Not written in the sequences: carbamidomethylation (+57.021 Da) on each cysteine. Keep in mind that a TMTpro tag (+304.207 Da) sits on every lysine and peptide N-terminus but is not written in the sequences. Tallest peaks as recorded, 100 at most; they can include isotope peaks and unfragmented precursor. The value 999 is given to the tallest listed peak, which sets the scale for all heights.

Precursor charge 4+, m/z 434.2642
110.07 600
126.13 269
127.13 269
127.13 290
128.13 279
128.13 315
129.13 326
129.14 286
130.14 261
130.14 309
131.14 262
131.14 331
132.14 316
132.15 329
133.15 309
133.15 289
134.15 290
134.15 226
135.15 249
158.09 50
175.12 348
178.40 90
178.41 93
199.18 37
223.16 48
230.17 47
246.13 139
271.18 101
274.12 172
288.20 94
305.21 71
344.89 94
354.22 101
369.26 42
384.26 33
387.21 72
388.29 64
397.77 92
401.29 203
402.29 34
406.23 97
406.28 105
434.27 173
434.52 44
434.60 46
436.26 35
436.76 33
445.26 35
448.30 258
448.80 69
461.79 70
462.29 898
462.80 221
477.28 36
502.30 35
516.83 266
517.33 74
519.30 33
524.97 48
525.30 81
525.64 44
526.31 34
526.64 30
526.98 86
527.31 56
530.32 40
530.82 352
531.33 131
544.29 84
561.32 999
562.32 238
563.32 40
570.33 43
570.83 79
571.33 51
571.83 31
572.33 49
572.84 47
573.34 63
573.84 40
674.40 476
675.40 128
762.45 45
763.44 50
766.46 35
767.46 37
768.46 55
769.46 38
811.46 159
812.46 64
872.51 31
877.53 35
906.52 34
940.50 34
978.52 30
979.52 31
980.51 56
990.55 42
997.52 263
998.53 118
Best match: KGEHICLIR 99%
Modifications: only the fixed ones | Chemical formula: C64[13C]14H134N18[15N]4O19S | Calculated monoisotopic mass: 1733.0267 Da | Cleavages seen: 8 of 8 | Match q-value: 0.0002 | Taxon: Homo sapiens | Precursor neutral mass: 1733.028 Da
What each peak is: imm. H at 110.07; tag reporter at 126.13; tag reporter at 127.13; tag reporter at 127.13; tag reporter at 128.13; tag reporter at 128.13; tag reporter at 129.13; tag reporter at 129.14; tag reporter at 130.14; tag reporter at 130.14; tag reporter at 131.14; tag reporter at 131.14; tag reporter at 132.14; tag reporter at 132.15; tag reporter at 133.15; tag reporter at 133.15; tag reporter at 134.15; tag reporter at 134.15; tag reporter at 135.15; y1-NH3 at 158.09; y1 at 175.12; IC-CO internal at 246.13; y2-NH3 at 271.18; IC internal at 274.12; y2 at 288.20; cleaved tag at 305.21; b4^3+ at 354.22; b1^2+ at 369.26; y3-NH3 at 384.26; ICL internal at 387.21; b2^2+ at 397.77; y3 at 401.29; y3 M+1 at 402.29; y6^2+ at 406.23; b6^3+ at 445.26; b3^2+ at 462.29; b3^2+ M+1 at 462.80; b4^2+ at 530.82; b4^2+ M+1 at 531.33; y4-NH3 at 544.29; y4 at 561.32; y4 M+1 at 562.32; y4 M+2 at 563.32; y5 at 674.40; y5 M+1 at 675.40; y6 at 811.46; y6 M+1 at 812.46; y7 at 940.50; y8-H2O at 979.52; y8 at 997.52; y8 M+1 at 998.53

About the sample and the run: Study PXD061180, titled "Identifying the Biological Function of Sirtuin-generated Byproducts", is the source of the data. Sample organism: Homo sapiens. Recorded for this sample: strain: HCT116; material: cell lysate; extract: soluble fraction after 48-58 °C heat gradient; multiplexed treatments: water control, O-acetyl-ADP-ribose, ADP-ribose, nicotinamide, NAD, AMP (1 mM each). Proteins were proteolysed with trypsin. Spectra were recorded on Orbitrap Fusion Lumos using HCD fragmentation.